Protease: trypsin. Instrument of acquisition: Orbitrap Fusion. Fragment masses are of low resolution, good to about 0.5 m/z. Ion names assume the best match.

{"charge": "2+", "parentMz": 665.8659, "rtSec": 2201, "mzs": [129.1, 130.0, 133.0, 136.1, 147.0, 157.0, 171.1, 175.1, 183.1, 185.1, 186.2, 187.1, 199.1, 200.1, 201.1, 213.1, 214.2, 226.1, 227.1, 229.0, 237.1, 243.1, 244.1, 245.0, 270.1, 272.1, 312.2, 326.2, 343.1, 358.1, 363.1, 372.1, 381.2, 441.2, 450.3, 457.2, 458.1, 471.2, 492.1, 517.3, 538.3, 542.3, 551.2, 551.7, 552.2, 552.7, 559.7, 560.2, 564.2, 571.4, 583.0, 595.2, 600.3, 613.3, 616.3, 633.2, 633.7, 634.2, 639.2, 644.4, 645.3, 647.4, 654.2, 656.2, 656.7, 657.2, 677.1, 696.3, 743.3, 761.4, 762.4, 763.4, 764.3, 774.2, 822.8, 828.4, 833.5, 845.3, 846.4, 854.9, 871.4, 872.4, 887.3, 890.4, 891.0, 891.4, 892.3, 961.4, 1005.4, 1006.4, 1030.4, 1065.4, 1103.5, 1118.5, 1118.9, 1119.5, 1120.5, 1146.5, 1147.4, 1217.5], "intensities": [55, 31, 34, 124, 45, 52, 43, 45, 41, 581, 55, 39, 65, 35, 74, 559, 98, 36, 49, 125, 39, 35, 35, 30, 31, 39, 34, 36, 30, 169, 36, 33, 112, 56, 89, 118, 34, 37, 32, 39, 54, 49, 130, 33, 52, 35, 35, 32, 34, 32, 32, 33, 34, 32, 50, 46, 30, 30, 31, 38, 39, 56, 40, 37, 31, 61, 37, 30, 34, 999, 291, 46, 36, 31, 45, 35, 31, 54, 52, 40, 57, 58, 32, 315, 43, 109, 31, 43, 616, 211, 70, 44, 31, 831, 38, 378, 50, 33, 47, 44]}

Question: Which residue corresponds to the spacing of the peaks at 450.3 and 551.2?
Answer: Between the peaks lies a gap of 100.9, matching threonine (T), for which the residue mass is 101.0.

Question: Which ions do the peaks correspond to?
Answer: y1 +R = 175.1; y3 +ST = 363.1; y4 +S = 450.3; y5 +T = 551.2; y7 +PI = 761.4; y7²⁺ = 381.2; y8 +E = 890.4; y9 +D = 1005.4; y10 +I = 1118.5; y11 +V = 1217.5; b2 +IV = 213.1; b3 +I = 326.2; b4 +D = 441.2; y1-H2O = 157.0; y7-H2O = 743.3; y8-H2O = 872.4; a2 = 185.1; a5 = 542.3; y9 iso1 = 1006.4

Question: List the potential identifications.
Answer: IVIDEPITSSTR, 0.99